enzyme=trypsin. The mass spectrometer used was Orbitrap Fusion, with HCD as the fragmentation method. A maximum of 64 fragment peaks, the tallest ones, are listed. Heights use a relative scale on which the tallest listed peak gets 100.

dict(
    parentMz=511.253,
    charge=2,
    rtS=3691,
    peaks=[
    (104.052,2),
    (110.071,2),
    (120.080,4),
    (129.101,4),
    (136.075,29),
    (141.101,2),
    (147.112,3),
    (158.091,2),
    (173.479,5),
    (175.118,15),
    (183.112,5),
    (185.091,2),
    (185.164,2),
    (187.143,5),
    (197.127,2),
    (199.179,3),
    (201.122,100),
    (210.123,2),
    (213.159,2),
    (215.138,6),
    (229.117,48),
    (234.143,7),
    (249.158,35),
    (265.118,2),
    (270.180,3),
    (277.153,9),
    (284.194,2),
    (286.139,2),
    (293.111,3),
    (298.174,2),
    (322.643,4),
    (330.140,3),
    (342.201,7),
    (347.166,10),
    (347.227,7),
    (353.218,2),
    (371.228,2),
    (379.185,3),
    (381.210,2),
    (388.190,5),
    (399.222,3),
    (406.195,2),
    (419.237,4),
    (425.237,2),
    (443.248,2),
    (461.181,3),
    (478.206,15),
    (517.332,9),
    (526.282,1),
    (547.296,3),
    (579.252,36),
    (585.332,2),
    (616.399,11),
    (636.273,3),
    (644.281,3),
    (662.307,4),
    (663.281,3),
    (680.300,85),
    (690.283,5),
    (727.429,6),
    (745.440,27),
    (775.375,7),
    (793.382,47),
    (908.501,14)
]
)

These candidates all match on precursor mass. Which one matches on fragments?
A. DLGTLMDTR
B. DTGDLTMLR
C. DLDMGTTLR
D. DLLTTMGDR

Option: D; peptide: DLLTTMGDR. b and y ions matched to peaks: 4 for A, 2 for B, 3 for C and 9 for D.

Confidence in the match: confident
Assigned peaks:
104.052,Imm-M
158.091,y(1)-NH3
175.118,y(1)
187.143,int(LT-CO)
197.127,int(LT-H2O)
201.122,a(2)
215.138,int(LT)
229.117,b(2)
330.140,y(3)-NH3
342.201,b(3)
347.166,y(3)
388.190,y(7)-H2O^2
425.237,b(4)-H2O
443.248,b(4)
461.181,y(4)-NH3
478.206,y(4)
526.282,b(5)-H2O
579.252,y(5)
680.300,y(6)
775.375,y(7)-H2O
793.382,y(7)
Another precursor seems to contribute: LYEVGLLSK (2+, m/z 511.30): y(1) 147.112, y(2) 234.143, b(2) 277.153, y(3) 347.227, b(3) 406.195, y(5) 517.332, y(6) 616.399, y(7) 745.440, y(8) 908.501